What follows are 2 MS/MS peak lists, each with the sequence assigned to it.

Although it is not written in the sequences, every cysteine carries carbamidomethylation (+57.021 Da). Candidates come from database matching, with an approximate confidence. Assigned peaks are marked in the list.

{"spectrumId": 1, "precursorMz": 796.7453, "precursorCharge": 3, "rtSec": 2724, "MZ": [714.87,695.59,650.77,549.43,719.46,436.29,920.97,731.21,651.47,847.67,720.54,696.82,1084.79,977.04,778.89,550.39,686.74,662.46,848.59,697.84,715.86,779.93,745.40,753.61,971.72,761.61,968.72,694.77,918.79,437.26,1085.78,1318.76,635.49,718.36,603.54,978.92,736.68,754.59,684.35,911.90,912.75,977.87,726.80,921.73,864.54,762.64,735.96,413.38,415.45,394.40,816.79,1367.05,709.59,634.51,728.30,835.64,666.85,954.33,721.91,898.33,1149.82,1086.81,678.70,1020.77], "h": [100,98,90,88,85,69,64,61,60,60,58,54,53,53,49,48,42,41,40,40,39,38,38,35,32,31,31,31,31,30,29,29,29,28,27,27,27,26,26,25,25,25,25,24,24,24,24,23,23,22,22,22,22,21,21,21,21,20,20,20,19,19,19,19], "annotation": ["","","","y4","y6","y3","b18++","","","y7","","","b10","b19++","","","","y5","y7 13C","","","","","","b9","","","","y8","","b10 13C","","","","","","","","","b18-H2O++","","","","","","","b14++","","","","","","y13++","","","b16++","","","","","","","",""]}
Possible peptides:
- SALEAEKELLNGQSAQGIITCR, 0.90
Calculated monoisotopic mass: 2387.2115 Da; Mass error: +1.1 ppm; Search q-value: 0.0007; Protein match: Glycerol-3-phosphate dehydrogenase [NAD(+)] 2, mitochondrial (GPD2, P41911)

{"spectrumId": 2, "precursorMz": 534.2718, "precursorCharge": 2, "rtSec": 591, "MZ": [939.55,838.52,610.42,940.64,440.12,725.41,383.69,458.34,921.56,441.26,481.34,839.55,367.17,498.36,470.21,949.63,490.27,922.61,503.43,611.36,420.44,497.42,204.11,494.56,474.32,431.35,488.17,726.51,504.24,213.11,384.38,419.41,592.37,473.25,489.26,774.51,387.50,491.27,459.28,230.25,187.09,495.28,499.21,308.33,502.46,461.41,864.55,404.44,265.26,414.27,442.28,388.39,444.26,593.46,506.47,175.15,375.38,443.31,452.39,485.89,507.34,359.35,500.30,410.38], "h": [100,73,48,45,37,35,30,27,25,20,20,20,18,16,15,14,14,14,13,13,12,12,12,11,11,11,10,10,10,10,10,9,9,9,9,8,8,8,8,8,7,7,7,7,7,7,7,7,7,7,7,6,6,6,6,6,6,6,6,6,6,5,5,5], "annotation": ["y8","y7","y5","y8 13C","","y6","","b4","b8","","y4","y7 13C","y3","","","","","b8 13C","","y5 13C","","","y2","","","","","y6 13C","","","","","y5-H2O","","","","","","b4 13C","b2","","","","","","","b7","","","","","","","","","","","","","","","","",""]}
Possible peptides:
- KTLDENYGK, 0.99
Calculated monoisotopic mass: 1066.5295 Da; Mass error: -0.4 ppm; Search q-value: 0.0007; Protein match: Farnesyl pyrophosphate synthase (ERG20, P08524)

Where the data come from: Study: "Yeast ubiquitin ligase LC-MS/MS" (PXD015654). The material is from Saccharomyces cerevisiae. The sample: material: cells; medium: synthetic complete medium (SILAC light/heavy); time: early logarithmic phase. The peptides result from digestion with trypsin. Fragmentation was carried out by CID, with LTQ Orbitrap Velos as the instrument. Low-resolution MS/MS; allow 0.5 m/z on fragment masses.